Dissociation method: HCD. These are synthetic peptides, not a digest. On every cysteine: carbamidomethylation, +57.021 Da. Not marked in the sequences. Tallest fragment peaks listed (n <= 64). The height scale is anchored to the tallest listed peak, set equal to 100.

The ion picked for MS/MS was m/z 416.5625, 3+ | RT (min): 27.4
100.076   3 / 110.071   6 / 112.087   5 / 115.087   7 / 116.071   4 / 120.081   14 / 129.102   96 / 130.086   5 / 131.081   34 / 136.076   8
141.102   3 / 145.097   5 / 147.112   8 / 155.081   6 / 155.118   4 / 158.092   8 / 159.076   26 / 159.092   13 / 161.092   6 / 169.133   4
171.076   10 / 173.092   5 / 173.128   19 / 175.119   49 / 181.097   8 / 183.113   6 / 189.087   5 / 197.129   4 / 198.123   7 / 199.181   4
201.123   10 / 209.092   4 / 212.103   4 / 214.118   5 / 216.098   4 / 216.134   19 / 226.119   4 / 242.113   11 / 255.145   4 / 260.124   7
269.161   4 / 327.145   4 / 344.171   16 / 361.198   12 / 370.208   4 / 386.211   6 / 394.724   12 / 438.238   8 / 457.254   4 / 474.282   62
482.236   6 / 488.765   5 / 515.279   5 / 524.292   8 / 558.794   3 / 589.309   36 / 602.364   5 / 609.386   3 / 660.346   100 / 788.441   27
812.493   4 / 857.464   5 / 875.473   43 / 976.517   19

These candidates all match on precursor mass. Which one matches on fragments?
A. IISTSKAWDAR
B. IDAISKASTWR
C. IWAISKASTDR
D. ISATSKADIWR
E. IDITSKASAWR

Candidate D. How many b and y ions does each candidate match? 2 for A, 2 for B, 1 for C, 12 for D and 2 for E.

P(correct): 99%
Peak labels:
Imm-R-17 112.087
int SA-28 131.081
int AT-28 145.097
int AT-18 155.081
y1-17 158.092
int SA 159.076
Imm-W 159.092
int TS-28 161.092
int TS-18 171.076
int AT 173.092
a2 173.128
y1 175.119
b2-18 183.113
int TS 189.087
int SK-18 198.123
b2 201.123
int SK 216.134
int SAT-18 242.113
int SAT 260.124
y2-17 344.171
y2 361.198
y6-17^2 386.211
y6^2 394.724
y7^2 438.238
y3-17 457.254
y3 474.282
y8^2 488.765
y9-18^2 515.279
y10-18^2 558.794
y4 589.309
y5 660.346
y6 788.441
y7-18 857.464
y7 875.473
y8 976.517